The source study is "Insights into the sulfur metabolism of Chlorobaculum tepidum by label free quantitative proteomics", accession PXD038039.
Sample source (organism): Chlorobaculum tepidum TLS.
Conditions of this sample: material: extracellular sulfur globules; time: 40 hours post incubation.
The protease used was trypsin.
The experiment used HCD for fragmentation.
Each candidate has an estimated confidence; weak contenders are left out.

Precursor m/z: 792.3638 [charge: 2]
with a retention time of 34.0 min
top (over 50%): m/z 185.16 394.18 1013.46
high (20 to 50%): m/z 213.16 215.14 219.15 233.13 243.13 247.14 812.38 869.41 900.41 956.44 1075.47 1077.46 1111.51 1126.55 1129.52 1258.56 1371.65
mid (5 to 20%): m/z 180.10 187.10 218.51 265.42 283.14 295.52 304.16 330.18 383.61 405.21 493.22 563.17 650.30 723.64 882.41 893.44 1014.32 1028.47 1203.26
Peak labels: 650.30 = y5+, 1077.46 = y10+, 247.14 = b2+, 394.18 = b3+, 812.38 = y7-CH4SO+, 869.41 = y8-CH4SO+, 956.44 = y9-CH4SO+, 1013.46 = y10-CH4SO+, 1126.55 = y11-CH4SO+, 330.18 = b3-CH4SO+, 219.15 = a2+
Candidate: FVM[Oxidation]IGSGPEEAQM[Oxidation]R - 0.90
Monoisotopic mass: 1582.7120 Da; Intensity explained: 41%; Bond coverage: 4 of 13